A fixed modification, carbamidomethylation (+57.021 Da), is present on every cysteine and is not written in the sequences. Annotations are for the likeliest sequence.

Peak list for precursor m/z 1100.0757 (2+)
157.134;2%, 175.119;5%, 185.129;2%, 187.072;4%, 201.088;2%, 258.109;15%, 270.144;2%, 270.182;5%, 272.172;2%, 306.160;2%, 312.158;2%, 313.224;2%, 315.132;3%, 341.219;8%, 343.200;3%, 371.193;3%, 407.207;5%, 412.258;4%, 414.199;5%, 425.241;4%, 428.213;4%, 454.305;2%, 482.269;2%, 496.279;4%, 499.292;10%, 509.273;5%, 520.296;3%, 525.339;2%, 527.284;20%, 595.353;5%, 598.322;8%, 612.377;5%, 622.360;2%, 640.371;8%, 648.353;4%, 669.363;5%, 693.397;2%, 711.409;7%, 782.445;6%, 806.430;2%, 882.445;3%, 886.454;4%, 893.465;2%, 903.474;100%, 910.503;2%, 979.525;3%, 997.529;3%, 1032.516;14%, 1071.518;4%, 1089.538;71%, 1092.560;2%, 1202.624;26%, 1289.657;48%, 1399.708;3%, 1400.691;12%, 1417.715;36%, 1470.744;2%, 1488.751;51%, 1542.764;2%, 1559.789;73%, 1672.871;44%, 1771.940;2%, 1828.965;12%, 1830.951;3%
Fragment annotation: 175.119 -> y1, 306.160 -> y2, 407.207 -> y3, 520.296 -> y4, 648.353 -> y5, 903.474 -> y8, 1032.516 -> y9, 1089.538 -> y10, 1202.624 -> y11, 1289.657 -> y12, 1417.715 -> y13, 1488.751 -> y14, 1559.789 -> y15, 1672.871 -> y16, 1771.940 -> y17, 1828.965 -> y18, 187.072 -> b2, 258.109 -> b3, 371.193 -> b4, 428.213 -> b5, 527.284 -> b6, 640.371 -> b7, 711.409 -> b8, 782.445 -> b9, 910.503 -> b10, 997.529 -> b11, 886.454 -> y8-NH3, 1399.708 -> y13-H2O, 1400.691 -> y13-NH3, 1470.744 -> y14-H2O, 1542.764 -> y15-NH3, 509.273 -> b6-H2O, 622.360 -> b7-H2O, 693.397 -> b8-H2O, 979.525 -> b11-H2O, 343.200 -> a4, 499.292 -> a6, 612.377 -> a7, 157.134 -> int. AI-CO, 185.129 -> int. AI, 201.088 -> int. EA, 270.182 -> int. IGV, 341.219 -> int. AIGV, 598.322 -> int. PGTQLT
Best candidate: GEAIGVIAAQSIGEPGTQLTMR - almost certain, 99%
Modifications: none
Chemical formula: C93H159N27O32S
Calculated mass: 2198.1365 Da
Explained intensity: 92%
Organism: Enterobacter cloacae
Measured neutral mass: 2198.137 Da

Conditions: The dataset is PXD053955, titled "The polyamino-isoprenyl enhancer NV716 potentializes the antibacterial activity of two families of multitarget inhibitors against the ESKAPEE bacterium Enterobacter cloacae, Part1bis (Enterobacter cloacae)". Sample origin: Enterobacter cloacae. The peptides come from proteins digested with trypsin. Which instrument? Q Exactive Plus. Fragment m/z values are singly charged equivalents where a charge could be assigned, and as recorded otherwise.